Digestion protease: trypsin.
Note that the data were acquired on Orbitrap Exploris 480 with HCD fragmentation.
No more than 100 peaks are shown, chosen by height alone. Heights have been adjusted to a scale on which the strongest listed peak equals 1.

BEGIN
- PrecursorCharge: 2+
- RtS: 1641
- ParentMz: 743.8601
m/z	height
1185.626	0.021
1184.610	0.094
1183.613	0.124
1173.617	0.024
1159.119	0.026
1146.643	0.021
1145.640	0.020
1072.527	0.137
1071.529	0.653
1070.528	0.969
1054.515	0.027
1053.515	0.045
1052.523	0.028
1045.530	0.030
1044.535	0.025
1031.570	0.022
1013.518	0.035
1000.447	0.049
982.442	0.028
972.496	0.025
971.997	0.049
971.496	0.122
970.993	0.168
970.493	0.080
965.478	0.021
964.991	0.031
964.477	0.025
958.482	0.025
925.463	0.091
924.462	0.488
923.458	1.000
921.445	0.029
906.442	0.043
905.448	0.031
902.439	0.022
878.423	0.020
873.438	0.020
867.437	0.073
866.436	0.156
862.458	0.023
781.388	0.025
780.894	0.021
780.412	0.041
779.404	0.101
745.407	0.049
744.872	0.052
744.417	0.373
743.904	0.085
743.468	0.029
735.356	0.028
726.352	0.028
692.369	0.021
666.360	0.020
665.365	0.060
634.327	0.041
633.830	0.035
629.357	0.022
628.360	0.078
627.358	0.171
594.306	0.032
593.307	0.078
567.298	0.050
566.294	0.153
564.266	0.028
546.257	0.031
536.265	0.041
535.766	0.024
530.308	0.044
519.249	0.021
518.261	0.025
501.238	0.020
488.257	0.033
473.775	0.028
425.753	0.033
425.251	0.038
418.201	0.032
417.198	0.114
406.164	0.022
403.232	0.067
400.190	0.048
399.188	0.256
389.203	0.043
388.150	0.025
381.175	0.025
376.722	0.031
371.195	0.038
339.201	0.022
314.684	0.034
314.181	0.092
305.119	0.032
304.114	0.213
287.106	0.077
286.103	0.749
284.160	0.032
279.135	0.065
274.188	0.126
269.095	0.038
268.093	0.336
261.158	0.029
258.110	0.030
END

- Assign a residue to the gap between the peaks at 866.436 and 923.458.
  Between the peaks lies a gap of 57.022, matching glycine (G), for which the residue mass is 57.021.

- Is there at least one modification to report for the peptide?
  No modification to report.

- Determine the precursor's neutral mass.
  The calculation (m/z − 1.00728) × 2 returns 1485.706 Da.

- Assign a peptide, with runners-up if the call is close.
  DSTLFGSNVYEVR - 99%

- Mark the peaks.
  - 261.158: internal LF
- 274.188: y2
- 286.103: b3-H2O
- 287.106: b3-H2O+i
- 304.114: b3
- 305.119: b3+i
- 389.203: a4
- 399.188: b4-H2O
- 400.190: b4-H2O+i
- 403.232: y3
- 417.198: b4
- 418.201: b4+i
- 535.766: y9²⁺
- 546.257: b5-H2O
- 564.266: b5
- 566.294: y4
- 567.298: y4+i
- 633.830: y11-H2O²⁺
- 634.327: y11-NH3²⁺
- 665.365: y5
- 735.356: parent-NH3²⁺
- 779.404: y6
- 780.412: y6+i
- 866.436: y7
- 867.437: y7+i
- 905.448: y8-H2O
- 923.458: y8
- 924.462: y8+i
- 925.463: y8+2i
- 1052.523: y9-H2O
- 1070.528: y9
- 1071.529: y9+i
- 1072.527: y9+2i
- 1183.613: y10
- 1184.610: y10+i

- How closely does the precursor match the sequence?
  Compared with the calculated m/z (743.8623), the error amounts to -2.9 ppm.

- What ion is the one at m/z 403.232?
  The peak at m/z 403.232 is the ion y3, which here means the last 3 residues (EVR), charge 1+.

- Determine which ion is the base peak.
  m/z 923.458 corresponds to y8, i.e. the last 8 residues (GSNVYEVR), charge 1+.

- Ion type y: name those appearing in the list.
  y2, y3, y4, y5, y6, y7, y8, y9 and y10.